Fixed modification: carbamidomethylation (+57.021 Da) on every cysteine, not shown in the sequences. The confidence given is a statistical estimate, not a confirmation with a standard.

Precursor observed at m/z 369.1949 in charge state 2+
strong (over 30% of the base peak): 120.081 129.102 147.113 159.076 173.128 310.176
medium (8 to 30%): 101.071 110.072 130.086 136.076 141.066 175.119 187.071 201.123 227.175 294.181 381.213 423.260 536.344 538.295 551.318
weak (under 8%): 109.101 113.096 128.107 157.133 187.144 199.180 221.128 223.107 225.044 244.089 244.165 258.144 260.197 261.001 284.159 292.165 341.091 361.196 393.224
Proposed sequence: DAGLSFK (prob. 0.99)
Mods: none; Molecular formula: C33H52N8O11; Mass error: -0.4 ppm; Cleavages seen: 5 of 6; Source protein: Pre-mRNA-splicing factor RBM22 (RBM22, Q9NW64); Protein's organism: Homo sapiens; Neutral mass: 736.375 Da; Residues the ladder does not order: D1-A2
Assignments: a2 (159.076) | y1 (147.113) | y1-H2O (129.102) | F immonium (120.081) | y5 (551.318) | y1-NH3 (130.086) | y3 (381.213) | b2 (187.071) | y2 (294.181) | int GLS (258.144) | b3 (244.089)

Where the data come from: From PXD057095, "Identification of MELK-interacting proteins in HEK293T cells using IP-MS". The origin of the sample is Homo sapiens. Sample details: strain: HEK293T; material: cell lysate; extract: anti-FLAG immunoprecipitate, 3×FLAG peptide eluate; time: 48 h after transfection. Protein cleavage by trypsin. MS2 spectra: HCD, acquired on Q Exactive HF.